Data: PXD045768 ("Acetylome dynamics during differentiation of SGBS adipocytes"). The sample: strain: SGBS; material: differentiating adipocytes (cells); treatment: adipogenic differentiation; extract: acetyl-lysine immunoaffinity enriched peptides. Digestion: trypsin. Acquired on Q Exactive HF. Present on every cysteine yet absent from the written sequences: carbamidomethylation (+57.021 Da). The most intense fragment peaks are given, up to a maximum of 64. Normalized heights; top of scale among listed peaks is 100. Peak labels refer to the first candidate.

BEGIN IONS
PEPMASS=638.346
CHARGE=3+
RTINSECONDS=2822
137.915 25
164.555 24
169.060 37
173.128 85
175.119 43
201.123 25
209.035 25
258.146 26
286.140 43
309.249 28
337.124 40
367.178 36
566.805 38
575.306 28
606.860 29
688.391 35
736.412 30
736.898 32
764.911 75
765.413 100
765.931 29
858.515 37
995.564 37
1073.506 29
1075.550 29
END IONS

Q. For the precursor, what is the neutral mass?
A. Neutral mass: 1912.016 Da; formula: (m/z − 1.00728) × 3.

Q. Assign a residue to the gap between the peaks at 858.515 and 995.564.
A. It works out to 137.049, which fits histidine (H) (residue mass 137.059).

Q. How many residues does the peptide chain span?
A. 17 residues in total.

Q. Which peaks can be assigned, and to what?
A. y1 +R (175.119), y5 (575.306), y6 +L (688.391), y7 +K(ac) (858.515), y8 +H (995.564), y9(2+) +H (566.805), y12(2+) +PEL (736.412), y13(2+) +G (764.911), b3 +EGV (286.140), b2-18 (169.060), a3 (258.146), internal LS-28 (173.128), internal LS (201.123), y13(2+) iso1 (765.413)

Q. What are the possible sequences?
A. EGVVGPELHHK(ac)LLSAER
P(correct): 99%

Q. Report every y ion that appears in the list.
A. y1, y5, y6, y7, y8, y9, y12 and y13.

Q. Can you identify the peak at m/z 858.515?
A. The ion at m/z 858.515 is y7, corresponding to the last 7 residues (KLLSAER), charge 1+.